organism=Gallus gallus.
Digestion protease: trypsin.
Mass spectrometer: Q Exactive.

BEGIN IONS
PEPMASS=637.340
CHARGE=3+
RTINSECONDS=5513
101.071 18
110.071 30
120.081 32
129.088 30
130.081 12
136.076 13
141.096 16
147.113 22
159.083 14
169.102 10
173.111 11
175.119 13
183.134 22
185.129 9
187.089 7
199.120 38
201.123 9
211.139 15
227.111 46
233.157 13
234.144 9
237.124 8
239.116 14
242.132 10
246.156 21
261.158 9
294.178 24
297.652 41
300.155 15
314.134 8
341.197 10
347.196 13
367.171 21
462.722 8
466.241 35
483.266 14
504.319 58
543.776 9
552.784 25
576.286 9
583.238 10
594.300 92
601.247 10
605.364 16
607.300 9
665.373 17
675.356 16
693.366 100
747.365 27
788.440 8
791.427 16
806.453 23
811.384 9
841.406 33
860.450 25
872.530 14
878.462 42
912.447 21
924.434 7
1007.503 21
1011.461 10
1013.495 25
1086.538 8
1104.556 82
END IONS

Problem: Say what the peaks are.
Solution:
- Imm-Q, 101.071
- Imm-H, 110.071
- Imm-F, 120.081
- y(1), 147.113
- b(2), 239.116
- int(LF), 261.158
- y(2), 294.178
- b(5)++, 297.652
- int(PES), 314.134
- b(3), 367.171
- b(4), 466.241
- y(4), 504.319
- y(10)-H2O++, 543.776
- y(10)++, 552.784
- b(5)-H2O, 576.286
- b(5), 594.300
- int(PESGET), 601.247
- y(5), 605.364
- a(6), 665.373
- b(6)-H2O, 675.356
- b(6), 693.366
- b(7)-H2O, 788.440
- y(7), 791.427
- b(7), 806.453
- y(8)-H2O, 860.450
- y(8), 878.462
- y(9), 1007.503
- y(10)-H2O, 1086.538
- y(10), 1104.556

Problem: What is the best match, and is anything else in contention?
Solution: HTQVQVLPESGETPLFK
Confidence in the match: very strong

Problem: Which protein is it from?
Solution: Gelsolin (GSN, O93510), residues 370 to 386.